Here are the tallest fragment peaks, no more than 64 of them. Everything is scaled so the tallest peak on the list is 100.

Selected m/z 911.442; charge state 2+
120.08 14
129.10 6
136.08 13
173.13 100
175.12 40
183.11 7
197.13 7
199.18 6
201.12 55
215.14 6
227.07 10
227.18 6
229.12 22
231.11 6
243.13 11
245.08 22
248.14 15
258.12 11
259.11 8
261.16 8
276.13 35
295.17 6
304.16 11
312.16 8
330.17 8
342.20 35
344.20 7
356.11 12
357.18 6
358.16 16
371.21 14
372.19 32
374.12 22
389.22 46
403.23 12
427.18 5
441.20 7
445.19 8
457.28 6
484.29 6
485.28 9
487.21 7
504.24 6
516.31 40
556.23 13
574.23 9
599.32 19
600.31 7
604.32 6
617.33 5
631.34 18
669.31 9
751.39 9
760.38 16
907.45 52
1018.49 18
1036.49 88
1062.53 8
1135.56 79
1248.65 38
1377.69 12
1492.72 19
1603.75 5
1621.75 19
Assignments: y1 175.12 | y2 304.16 | y3 403.23 | y4 516.31 | y5 631.34 | y6 760.38 | y7 907.45 | y8 1036.49 | y9 1135.56 | y10 1248.65 | y11 1377.69 | y12 1492.72 | y13 1621.75 | b2 201.12 | b3 330.17 | b4 445.19 | b5 574.23 | y8-H2O 1018.49 | y13-H2O 1603.75 | b2-H2O 183.11 | b3-H2O 312.16 | b4-H2O 427.18 | b5-H2O 556.23 | b6-H2O 669.31 | a2 173.13 | EL-CO internal 215.14 | ED-H2O internal 227.07 | VE internal 229.12 | EL internal 243.13 | ED internal 245.08 | ELV internal 342.20 | EDE-H2O internal 356.11 | DEL internal 358.16 | EDE internal 374.12 | EDEL internal 487.21 | immonium F 120.08
Likeliest peptide: TVEDELVEFEDIVER (confidence 99%)
PTMs: none
Molecular formula: C79H124N18O31
Intensity explained: 73%
Backbone bonds with an ion: 13 of 14
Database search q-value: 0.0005
Measured neutral mass: 1820.869 Da
Order taken from the database: T1-V2

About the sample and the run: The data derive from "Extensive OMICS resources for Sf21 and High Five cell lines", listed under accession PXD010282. Species in the dataset: Spodoptera frugiperda and Trichoplusia ni. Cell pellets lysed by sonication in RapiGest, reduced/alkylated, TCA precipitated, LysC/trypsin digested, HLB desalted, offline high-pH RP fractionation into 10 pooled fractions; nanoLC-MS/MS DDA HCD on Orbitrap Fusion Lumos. Experimental condition: strain: Sf21; material: cells; extract: tryptic peptides, high pH reversed-phase prefractionated; method: MaxQuant Andromeda peak list, HCD FTMS. Digestion protease: trypsin. Fragments with a clear isotope pattern were recalculated as singly charged ions.